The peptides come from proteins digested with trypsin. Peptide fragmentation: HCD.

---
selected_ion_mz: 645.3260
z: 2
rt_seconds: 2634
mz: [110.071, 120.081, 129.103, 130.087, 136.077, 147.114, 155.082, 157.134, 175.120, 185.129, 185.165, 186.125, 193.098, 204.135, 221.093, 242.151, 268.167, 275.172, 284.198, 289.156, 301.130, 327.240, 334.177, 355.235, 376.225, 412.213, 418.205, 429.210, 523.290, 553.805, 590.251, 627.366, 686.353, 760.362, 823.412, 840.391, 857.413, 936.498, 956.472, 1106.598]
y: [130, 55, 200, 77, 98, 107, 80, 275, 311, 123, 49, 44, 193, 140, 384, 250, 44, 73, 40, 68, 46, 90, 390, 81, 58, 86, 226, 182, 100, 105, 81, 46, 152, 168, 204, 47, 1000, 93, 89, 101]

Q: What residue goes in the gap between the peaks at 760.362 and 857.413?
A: For a gap of 97.051, the match is proline (P), with residue mass 97.053.

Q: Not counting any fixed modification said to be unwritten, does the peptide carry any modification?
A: Negative.

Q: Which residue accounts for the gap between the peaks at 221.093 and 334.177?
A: A residue mass of 113.084, that of leucine or isoleucine (L/I), matches the observed gap of 113.084.

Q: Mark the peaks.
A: y1 175.120, y4 418.205, y6 590.251, y8 760.362, y9 857.413, y9++ 429.210, b2 221.093, b3 334.177, y9-NH3 840.391, a2 193.098, PG internal 155.082, PGL internal 268.167, YIV internal 376.225, immonium Y 136.077

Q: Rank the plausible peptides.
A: GYIVPGLGDAGDR
How sure: confident, 99%

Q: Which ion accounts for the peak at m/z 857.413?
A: Ion y9 is the peak at m/z 857.413: the last 9 residues (PGLGDAGDR), charge 1+.

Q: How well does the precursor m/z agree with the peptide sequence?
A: Taking 645.3279 as the calculated m/z, the error equals -2.9 ppm.

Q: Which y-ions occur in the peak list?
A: y1, y4, y6, y8 and y9.